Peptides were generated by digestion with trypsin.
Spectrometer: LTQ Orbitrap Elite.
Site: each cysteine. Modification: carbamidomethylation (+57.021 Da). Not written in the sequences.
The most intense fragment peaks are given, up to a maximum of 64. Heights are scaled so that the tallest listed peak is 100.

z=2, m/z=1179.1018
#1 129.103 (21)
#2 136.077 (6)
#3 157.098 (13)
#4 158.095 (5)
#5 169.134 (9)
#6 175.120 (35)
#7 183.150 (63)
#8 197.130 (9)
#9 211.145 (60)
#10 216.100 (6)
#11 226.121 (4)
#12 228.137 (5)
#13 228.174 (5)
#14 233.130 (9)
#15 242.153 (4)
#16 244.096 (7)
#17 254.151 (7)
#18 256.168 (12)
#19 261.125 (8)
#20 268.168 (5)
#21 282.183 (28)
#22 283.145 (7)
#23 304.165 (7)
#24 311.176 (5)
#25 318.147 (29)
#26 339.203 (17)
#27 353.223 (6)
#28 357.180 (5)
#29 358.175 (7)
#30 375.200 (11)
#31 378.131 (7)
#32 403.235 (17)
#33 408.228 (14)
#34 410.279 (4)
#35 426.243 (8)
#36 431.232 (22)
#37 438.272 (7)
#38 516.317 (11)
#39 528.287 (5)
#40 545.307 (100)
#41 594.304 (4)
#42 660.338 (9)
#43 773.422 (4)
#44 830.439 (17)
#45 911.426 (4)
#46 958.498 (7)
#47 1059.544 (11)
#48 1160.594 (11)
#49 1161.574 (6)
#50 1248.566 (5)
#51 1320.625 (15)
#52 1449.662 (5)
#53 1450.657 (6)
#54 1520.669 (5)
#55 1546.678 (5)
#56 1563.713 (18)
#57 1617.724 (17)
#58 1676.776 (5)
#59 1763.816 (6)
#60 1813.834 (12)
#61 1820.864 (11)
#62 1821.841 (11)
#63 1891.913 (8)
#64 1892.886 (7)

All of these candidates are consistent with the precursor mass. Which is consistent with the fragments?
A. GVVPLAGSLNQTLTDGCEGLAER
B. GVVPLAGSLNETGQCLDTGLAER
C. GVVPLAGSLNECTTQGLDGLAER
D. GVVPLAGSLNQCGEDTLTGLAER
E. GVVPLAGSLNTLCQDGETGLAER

GVVPLAGSLNECTTQGLDGLAER, candidate C.

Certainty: 99%
Ion assignments:
* 129.103 = a2
* 157.098 = b2
* 158.095 = y1-NH3
* 169.134 = VP-CO internal
* 175.120 = y1
* 183.150 = PL-CO internal
* 197.130 = VP internal
* 211.145 = PL internal
* 216.100 = AGS internal
* 228.137 = LN internal
* 228.174 = a3
* 242.153 = LAG internal
* 244.096 = NE internal
* 256.168 = b3
* 282.183 = PLA internal
* 304.165 = y2
* 339.203 = PLAG internal
* 353.223 = b4
* 357.180 = LNE internal
* 358.175 = y3-NH3
* 375.200 = y3
* 528.287 = y5-NH3
* 545.307 = y5
* 660.338 = y6
* 773.422 = y7
* 830.439 = y8
* 958.498 = y9
* 1059.544 = y10
* 1160.594 = y11
* 1320.625 = y12
* 1449.662 = y13
* 1450.657 = y13 isotope
* 1546.678 = y14-NH3
* 1563.713 = y14
* 1676.776 = y15
* 1763.816 = y16
* 1820.864 = y17
* 1891.913 = y18